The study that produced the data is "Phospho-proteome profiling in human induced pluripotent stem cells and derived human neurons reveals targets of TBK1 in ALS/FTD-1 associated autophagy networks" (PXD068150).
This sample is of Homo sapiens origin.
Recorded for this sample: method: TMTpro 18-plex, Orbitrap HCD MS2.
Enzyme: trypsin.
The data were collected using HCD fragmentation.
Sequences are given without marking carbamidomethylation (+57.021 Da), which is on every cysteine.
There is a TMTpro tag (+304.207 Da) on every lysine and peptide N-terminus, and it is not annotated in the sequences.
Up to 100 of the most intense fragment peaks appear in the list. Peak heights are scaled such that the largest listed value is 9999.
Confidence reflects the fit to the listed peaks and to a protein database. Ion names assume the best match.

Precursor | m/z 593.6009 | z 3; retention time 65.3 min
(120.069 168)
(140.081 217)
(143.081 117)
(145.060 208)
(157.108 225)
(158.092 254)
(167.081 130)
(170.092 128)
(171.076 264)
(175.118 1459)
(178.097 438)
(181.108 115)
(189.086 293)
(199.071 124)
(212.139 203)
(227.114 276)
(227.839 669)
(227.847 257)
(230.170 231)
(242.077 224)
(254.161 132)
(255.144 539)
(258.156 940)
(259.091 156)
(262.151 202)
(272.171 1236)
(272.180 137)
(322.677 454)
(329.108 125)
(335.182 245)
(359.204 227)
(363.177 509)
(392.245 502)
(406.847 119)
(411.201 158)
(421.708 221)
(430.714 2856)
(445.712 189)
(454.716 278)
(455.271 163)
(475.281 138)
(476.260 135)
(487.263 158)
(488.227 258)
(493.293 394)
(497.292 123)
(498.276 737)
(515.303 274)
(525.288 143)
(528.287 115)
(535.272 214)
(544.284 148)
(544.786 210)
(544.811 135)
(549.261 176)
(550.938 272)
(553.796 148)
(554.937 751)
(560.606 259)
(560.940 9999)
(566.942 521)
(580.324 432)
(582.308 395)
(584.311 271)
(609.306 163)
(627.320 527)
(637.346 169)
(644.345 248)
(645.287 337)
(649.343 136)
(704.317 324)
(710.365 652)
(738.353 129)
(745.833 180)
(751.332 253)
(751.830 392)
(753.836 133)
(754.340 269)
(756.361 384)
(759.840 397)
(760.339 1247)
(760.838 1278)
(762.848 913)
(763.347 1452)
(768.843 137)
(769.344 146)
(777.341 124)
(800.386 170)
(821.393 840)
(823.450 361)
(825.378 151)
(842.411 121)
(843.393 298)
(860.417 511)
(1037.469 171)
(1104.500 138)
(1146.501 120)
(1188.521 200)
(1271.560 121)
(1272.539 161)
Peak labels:
| m/z | ion |
|---|---|
| 145.060 | internal SG |
| 157.108 | y(1)-18 |
| 158.092 | y(1)-17 |
| 171.076 | internal TS-18 |
| 175.118 | y(1) |
| 189.086 | internal TS |
| 254.161 | y(2)-18 |
| 255.144 | y(2)-17 |
| 258.156 | y(4)^2+ |
| 259.091 | internal EE |
| 272.171 | y(2) |
| 322.677 | y(5)^2+ |
| 392.245 | b(1) |
| 421.708 | y(7)-18^2+ |
| 430.714 | y(7)^2+ |
| 475.281 | b(2)-18 |
| 488.227 | y(8)^2+ |
| 493.293 | b(2) |
| 497.292 | y(4)-18 |
| 498.276 | y(4)-17 |
| 515.303 | y(4) |
| 560.940 | precursor-98^3+ |
| 580.324 | b(3) |
| 627.320 | y(5)-17 |
| 637.346 | b(4) |
| 644.345 | y(5) |
| 645.287 | y(12)-98^2+ |
| 756.361 | y(6)-17 |
| 821.393 | b(6)-98 |
| 842.411 | y(7)-18 |
| 843.393 | y(7)-17 |
| 860.417 | y(7) |
| 1037.469 | b(8)-98 |
| 1188.521 | y(11)-98 |
Sequence: STSGS(+79.97)DSEESRPR, probability 0.99
Mass error: +0.2 ppm
Share of listed intensity explained: 57%
Bond coverage: 10 of 12
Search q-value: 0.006
Protein's organism: Homo sapiens
Observed mass: 1777.781 Da
Peptide ends: one end was not made by the enzyme